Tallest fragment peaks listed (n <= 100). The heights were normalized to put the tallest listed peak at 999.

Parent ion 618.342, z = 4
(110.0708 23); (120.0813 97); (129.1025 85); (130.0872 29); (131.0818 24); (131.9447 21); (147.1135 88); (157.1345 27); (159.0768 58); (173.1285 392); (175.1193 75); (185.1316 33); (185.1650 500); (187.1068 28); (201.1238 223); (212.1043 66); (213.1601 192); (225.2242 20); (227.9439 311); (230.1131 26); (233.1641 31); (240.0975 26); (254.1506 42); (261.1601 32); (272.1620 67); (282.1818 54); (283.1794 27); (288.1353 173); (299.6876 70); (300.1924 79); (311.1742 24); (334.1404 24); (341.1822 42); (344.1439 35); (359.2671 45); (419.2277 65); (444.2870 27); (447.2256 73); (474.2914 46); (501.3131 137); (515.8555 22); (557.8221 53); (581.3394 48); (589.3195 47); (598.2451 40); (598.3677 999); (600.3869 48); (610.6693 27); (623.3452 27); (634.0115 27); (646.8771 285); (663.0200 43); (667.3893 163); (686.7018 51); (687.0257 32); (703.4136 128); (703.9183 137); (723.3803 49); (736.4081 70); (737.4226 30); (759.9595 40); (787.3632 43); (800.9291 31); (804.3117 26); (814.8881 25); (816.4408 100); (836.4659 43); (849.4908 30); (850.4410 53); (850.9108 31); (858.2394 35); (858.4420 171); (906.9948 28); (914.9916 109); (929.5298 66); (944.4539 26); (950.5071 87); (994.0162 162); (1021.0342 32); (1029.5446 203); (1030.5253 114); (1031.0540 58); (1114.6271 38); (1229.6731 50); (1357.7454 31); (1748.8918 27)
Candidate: LVSLASALDENKDGKINIDDLVK
ID confidence: high
PTMs: none; Formula: C107H184N28O38; Calculated mass: 2469.3326 Da; Matched intensity: 37%; Backbone bonds with an ion: 18 of 22; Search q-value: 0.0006; Precursor neutral mass: 2469.339 Da
Fragment ions:
- 147.11: y1
- 359.27: y3
- 474.29: y4
- 589.32: y5
- 816.44: y7
- 929.53: y8
- 1114.63: y10
- 557.82: y10++
- 1229.67: y11
- 1357.75: y12
- 736.41: y13++
- 800.93: y14++
- 858.44: y15++
- 914.99: y16++
- 950.51: y17++
- 634.01: y17+++
- 994.02: y18++
- 663.02: y18+++
- 1029.54: y19++
- 686.70: y19+++
- 213.16: b2
- 300.19: b3
- 129.10: y1-H2O
- 130.09: y1-NH3
- 1021.03: y19-NH3++
- 282.18: b3-H2O
- 185.17: a2
- 212.10: int(ASA-H2O)
- 230.11: int(ASA)
- 254.15: int(SLA-H2O)
- 272.16: int(SLA)
- 344.14: int(IDD)

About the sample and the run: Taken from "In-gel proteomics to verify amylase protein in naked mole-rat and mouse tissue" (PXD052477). The study covers Mus musculus and Heterocephalus glaber. Conditions of this sample: extract: in-gel tryptic digest. Peptides were produced with trypsin as the protease. Instrument and fragmentation method: Orbitrap Exploris 480, HCD.